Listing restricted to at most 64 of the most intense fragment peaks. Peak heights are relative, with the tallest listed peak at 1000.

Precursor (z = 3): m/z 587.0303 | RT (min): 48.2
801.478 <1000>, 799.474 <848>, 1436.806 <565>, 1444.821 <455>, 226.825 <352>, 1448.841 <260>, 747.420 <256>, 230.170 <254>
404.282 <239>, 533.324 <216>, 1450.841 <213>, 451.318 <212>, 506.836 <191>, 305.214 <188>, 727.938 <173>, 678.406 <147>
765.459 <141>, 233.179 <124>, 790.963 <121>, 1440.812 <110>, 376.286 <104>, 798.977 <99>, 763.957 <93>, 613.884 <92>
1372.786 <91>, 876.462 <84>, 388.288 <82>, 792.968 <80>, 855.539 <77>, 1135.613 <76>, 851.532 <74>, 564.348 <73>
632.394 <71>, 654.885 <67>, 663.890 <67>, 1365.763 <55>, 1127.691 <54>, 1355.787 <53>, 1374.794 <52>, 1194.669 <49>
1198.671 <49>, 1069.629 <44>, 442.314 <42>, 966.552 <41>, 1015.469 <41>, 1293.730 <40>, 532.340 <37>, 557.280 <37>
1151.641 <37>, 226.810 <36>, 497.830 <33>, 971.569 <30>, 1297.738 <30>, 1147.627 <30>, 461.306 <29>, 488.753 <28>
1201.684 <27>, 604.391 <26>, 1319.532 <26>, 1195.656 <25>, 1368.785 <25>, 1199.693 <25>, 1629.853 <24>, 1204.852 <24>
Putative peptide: (+304.21)-VEVDEK(+304.21)K(+304.21)
ID confidence: 99%
Modifications: a TMTpro tag on the N-terminus, a TMTpro tag on K6 and a TMTpro tag on K7 | Chemical formula: C60[13C]21H138N12[15N]6O23 | Mass error: -1.0 ppm | Matched intensity: 25% | Bond coverage: 6 of 6 | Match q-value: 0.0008 | Source protein: Cysteine--tRNA ligase (cysS, Q6MKR7) | Location: 168-174 | Species: Bdellovibrio bacteriovorus | Neutral mass: 1758.069 Da | Residues whose order the peaks leave open: none
Peak assignments:
801.478 <1000> = ?, 799.474 <848> = ?, 1436.806 <565> = ?, 1444.821 <455> = ?, 226.825 <352> = ?, 1448.841 <260> = ?, 747.420 <256> = b4, 230.170 <254> = ?
404.282 <239> = b1, 533.324 <216> = b2, 1450.841 <213> = ?, 451.318 <212> = y1, 506.836 <191> = y3(2+), 305.214 <188> = intact tag, 727.938 <173> = ?, 678.406 <147> = y6(2+)
765.459 <141> = ?, 233.179 <124> = ?, 790.963 <121> = ?, 1440.812 <110> = ?, 376.286 <104> = a1, 798.977 <99> = ?, 763.957 <93> = ?, 613.884 <92> = y5(2+)
1372.786 <91> = ?, 876.462 <84> = b5, 388.288 <82> = ?, 792.968 <80> = ?, 855.539 <77> = ?, 1135.613 <76> = ?, 851.532 <74> = ?, 564.348 <73> = y4(2+)
632.394 <71> = b3, 654.885 <67> = b6(2+), 663.890 <67> = ?, 1365.763 <55> = ?, 1127.691 <54> = y4, 1355.787 <53> = ?, 1374.794 <52> = ?, 1194.669 <49> = ?
1198.671 <49> = ?, 1069.629 <44> = ?, 442.314 <42> = y2(2+), 966.552 <41> = ?, 1015.469 <41> = ?, 1293.730 <40> = ?, 532.340 <37> = ?, 557.280 <37> = ?
1151.641 <37> = ?, 226.810 <36> = ?, 497.830 <33> = y3-18(2+), 971.569 <30> = ?, 1297.738 <30> = ?, 1147.627 <30> = ?, 461.306 <29> = ?, 488.753 <28> = ?
1201.684 <27> = ?, 604.391 <26> = ?, 1319.532 <26> = ?, 1195.656 <25> = ?, 1368.785 <25> = ?, 1199.693 <25> = ?, 1629.853 <24> = ?, 1204.852 <24> = ?

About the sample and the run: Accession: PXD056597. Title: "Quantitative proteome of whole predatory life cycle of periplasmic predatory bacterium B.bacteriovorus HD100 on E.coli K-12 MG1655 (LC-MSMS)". Sample source (organism): Bdellovibrio bacteriovorus HD100. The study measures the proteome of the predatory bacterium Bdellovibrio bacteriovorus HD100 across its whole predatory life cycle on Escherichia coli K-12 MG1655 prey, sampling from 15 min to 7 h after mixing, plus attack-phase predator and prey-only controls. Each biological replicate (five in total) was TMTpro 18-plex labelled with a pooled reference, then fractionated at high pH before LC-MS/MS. Experimental condition: strain: HD100 and K-12 MG1655; material: cell pellet; genotype: wild type; medium: Ca/HEPES buffer. enzyme=trypsin. The instrument in this experiment was Orbitrap Fusion Lumos.